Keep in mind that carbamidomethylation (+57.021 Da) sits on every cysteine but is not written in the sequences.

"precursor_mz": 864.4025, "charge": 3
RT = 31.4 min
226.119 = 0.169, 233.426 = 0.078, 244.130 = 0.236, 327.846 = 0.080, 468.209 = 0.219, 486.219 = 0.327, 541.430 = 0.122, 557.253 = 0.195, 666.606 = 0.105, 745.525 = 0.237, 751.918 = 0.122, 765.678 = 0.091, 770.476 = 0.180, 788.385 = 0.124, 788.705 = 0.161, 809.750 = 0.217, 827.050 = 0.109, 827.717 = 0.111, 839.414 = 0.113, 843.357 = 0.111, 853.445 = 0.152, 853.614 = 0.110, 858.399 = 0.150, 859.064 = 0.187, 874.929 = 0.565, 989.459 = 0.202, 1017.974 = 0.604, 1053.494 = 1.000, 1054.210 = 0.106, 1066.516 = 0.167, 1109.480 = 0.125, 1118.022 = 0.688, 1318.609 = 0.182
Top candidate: [Acetyl]-ADKEAGGGDAGPRETAPTSTYSSPAR
Conf.: good
PTMs: acetylation on the N-terminus; Molecular formula: C106H167N33O43; Cleavages seen: 7 of 25; Protein: Heat shock 70 kDa protein 12A (Hspa12a, Q8K0U4); Protein's organism: Mus musculus
Fragment assignments: 226.119 (int AGP); 244.130 (int DK); 468.209 (b4-18); 486.219 (b4); 557.253 (b5); 839.414 (y16^2+); 843.357 (b9); 858.399 (p-18^3+); 874.929 (y17^2+); 989.459 (y20^2+); 1017.974 (y21^2+); 1053.494 (y22^2+); 1066.516 (y10); 1118.022 (y23^2+)

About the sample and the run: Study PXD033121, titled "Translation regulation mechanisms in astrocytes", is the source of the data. The biological source of the sample is Mus musculus. The digestion used trypsin. Measured on Q Exactive HF (HCD).